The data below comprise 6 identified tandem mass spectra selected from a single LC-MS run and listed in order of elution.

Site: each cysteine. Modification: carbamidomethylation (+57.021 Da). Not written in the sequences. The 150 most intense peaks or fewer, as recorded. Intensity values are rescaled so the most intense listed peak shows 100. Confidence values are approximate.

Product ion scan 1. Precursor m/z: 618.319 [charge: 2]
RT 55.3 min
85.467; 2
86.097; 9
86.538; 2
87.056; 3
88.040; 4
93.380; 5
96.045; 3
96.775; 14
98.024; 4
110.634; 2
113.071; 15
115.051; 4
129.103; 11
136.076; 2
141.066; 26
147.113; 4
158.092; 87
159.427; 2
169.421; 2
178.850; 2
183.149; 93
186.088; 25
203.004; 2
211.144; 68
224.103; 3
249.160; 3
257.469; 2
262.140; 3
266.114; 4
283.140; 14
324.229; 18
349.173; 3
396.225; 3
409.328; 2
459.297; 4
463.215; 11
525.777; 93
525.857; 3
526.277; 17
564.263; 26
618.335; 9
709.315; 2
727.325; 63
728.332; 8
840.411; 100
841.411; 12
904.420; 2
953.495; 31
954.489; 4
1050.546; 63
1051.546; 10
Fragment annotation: 147.113 y1+ +K, 262.140 y2+ +D, 349.173 y3+ +S, 463.215 y4+ +N, 564.263 y5+ +T, 727.325 y6+ +Y, 840.411 y7+ +L, 953.495 y8+ +L, 1050.546 y9+ +P, 525.777 y9++, 186.088 b2+ +NA, 283.140 b3+ +P, 396.225 b4+ +L, 129.103 y1-H2O+, 709.315 y6-H2O+, 266.114 b3-NH3+, 87.056 a1+, 158.092 a2+, 183.149 internal PL-CO, 211.144 internal PL, 324.229 internal PLL, 86.097 immonium L/I, 88.040 immonium D, 136.076 immonium Y, 526.277 y9++ iso1, 728.332 y6+ iso1, 841.411 y7+ iso1, 1051.546 y9+ iso1
First choice: NAPLLYTNSDK
Posterior probability: 99%
Modified residues: none

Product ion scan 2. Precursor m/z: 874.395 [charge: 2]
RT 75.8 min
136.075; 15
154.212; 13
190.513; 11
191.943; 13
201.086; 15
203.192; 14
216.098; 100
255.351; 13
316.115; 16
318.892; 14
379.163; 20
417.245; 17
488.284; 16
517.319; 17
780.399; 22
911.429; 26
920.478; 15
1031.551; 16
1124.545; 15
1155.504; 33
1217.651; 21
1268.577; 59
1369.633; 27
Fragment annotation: 488.284 y4+, 780.399 y6+ +YE, 911.429 y7+ +M, 1155.504 y9+ +DE, 1268.577 y10+ +L, 1369.633 y11+ +T, 216.098 b2+ +TN, 379.163 b3+ +Y, 136.075 immonium Y
First choice: TNYTLDEMYENNIK
Posterior probability: 99%
Modified residues: none

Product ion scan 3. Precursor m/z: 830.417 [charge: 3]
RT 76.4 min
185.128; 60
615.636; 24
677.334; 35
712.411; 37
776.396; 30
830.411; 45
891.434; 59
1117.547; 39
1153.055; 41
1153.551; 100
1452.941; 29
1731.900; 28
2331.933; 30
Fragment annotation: 677.334 y5+, 776.396 y6+ +V, 891.434 y7+ +D, 1117.547 y18++, 1153.055 y19++ +A, 185.128 b2+ +LA, 712.411 y6-CH4SO+, 830.411 precursor+++, 1153.551 y19++ iso1
First choice: LAASLEEHVKEYDIDVM[+15.9949]NLQR
Posterior probability: 90%
Modified residues: oxidation on M17

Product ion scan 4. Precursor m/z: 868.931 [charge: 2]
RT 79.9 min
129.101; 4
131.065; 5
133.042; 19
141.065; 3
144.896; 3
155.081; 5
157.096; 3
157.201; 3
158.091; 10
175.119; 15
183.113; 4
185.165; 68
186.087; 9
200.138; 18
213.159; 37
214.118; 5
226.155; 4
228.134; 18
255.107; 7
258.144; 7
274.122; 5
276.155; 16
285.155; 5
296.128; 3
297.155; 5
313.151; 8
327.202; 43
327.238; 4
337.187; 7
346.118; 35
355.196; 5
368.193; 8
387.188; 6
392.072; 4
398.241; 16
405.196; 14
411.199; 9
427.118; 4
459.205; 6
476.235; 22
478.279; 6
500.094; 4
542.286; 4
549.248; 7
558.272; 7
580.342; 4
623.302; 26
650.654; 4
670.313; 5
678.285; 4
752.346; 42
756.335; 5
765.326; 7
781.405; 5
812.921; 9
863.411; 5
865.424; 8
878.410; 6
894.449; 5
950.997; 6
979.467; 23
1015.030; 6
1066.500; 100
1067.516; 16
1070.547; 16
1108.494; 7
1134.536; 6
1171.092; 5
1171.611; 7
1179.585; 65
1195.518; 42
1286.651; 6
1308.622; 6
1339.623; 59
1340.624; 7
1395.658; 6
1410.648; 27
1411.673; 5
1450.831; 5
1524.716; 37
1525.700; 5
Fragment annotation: 276.155 y2+ +EK, 405.196 y3+ +E, 476.235 y4+ +A, 623.302 y5+ +F, 752.346 y6+ +E, 865.424 y7+ +I, 979.467 y8+ +N, 1066.500 y9+ +S, 1179.585 y10+ +L, 1339.623 y11+ +C, 670.313 y11++, 1410.648 y12+ +A, 1524.716 y13+ +N, 213.159 b2+ +LV, 327.202 b3+ +N, 398.241 b4+ +A, 558.272 b5+ +C, 129.101 y1-H2O+, 258.144 y2-H2O+, 387.188 y3-H2O+, 459.205 y4-NH3+, 185.165 a2+, 158.091 internal NA-CO, 186.087 internal NA, 200.138 internal NI-CO, 214.118 internal VN, 228.134 internal NI, 274.122 internal CL, 285.155 internal VNA, 346.118 internal NAC, 133.042 immonium C(cam), 1340.624 y11+ iso1
First choice: LVNACLSNIEFAEEK
Posterior probability: 99%
Modified residues: only the fixed ones

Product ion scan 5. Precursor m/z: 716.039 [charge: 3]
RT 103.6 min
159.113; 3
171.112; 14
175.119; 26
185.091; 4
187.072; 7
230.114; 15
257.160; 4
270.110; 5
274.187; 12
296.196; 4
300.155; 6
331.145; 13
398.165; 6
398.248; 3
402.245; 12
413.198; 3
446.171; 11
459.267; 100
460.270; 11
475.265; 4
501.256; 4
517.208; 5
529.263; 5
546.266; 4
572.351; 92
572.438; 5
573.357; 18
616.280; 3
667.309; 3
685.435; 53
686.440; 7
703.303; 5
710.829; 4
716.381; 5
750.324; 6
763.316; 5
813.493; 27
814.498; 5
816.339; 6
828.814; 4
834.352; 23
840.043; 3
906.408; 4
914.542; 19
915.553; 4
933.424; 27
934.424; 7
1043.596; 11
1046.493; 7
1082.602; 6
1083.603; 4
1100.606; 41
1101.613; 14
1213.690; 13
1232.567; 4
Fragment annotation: 175.119 y1+ +R, 274.187 y2+ +V, 402.245 y3+ +Q, 459.267 y4+ +G, 572.351 y5+ +L, 685.435 y6+ +I, 813.493 y7+ +Q, 914.542 y8+ +T, 1043.596 y9+ +E, 1100.606 y10+ +G, 1213.690 y11+ +I, 171.112 b2+ +VA, 331.145 b3+ +C, 616.280 b6+ +GLD, 703.303 b7+ +S, 834.352 b8+ +M, 933.424 b9+ +V, 1046.493 b10+ +I, 1232.567 b12+ +GE, 257.160 y2-NH3+, 1082.602 y10-H2O+, 816.339 b8-H2O+, 187.072 internal GE, 230.114 internal TQ, 300.155 internal IGE, 446.171 internal CGLD, 460.270 y4+ iso1, 573.357 y5+ iso1, 686.440 y6+ iso1, 814.498 y7+ iso1, 915.553 y8+ iso1, 934.424 b9+ iso1, 1083.603 y10-H2O+ iso1, 1101.613 y10+ iso1
First choice: VACGLDSMVIGETQILGQVR
Posterior probability: 99%
Modified residues: only the fixed ones

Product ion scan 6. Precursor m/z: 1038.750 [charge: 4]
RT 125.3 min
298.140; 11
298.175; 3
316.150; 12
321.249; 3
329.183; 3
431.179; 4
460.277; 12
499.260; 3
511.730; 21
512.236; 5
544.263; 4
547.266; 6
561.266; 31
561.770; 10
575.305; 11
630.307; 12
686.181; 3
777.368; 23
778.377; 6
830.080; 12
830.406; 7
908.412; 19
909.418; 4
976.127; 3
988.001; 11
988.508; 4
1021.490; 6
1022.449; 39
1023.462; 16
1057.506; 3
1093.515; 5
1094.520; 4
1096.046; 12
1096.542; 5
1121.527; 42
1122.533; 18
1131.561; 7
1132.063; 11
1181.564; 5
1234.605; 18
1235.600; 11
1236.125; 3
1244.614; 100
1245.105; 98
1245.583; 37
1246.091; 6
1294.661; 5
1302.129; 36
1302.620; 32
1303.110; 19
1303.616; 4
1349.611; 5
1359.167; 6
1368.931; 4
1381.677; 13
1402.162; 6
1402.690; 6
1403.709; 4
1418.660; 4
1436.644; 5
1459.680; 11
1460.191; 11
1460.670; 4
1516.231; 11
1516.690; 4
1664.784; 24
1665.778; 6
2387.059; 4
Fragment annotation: 460.277 y4+, 575.305 y5+ +D, 1021.490 y9+, 988.001 y17++, 1096.046 y19++ +TD, 1131.561 y20++ +A, 1244.614 y22++ +PE, 830.080 y22+++, 1302.129 y23++ +D, 1402.162 y25++ +SL, 1459.680 y26++ +D, 1516.231 y27++ +I, 499.260 b4+, 630.307 b5+ +M, 777.368 b6+ +F, 908.412 b7+ +M, 1022.449 b8+ +N, 511.730 b8++, 1121.527 b9+ +V, 561.266 b9++, 1234.605 b10+ +I, 1349.611 b11+ +D, 1436.644 b12+ +S, 1664.784 b14+ +LD, 329.183 y3-H2O+, 1418.660 b12-H2O+, 298.140 internal PEA, 316.150 internal IDS, 431.179 internal DSLD, 512.236 b8++ iso1, 561.770 b9++ iso1, 778.377 b6+ iso1, 909.418 b7+ iso1, 988.508 y17++ iso1, 1096.542 y19++ iso1, 1122.533 b9+ iso1, 1132.063 y20++ iso1, 1235.600 b10+ iso1, 1245.105 y22++ iso1, 1302.620 y23++ iso1, 1460.191 y26++ iso1, 1665.778 b14+ iso1
First choice: NRLDMFMNVIDSLDPEATDVEDIDRLISMLDDLEAK
Posterior probability: 90%
Modified residues: none

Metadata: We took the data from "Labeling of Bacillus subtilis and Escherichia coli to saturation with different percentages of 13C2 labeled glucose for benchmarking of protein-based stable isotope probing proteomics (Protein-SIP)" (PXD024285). Species in the dataset: Escherichia coli and Bacillus subtilis subsp. subtilis 6051-HGW. Experimental condition: strain: ATCC 6051; material: cells; medium: Bacillus minimal medium with glucose; treatment: glucose-2-13C labeling; dose: 0% 13C2 glucose (natural abundance). Digest: trypsin. Acquisition: HCD on Q Exactive Plus.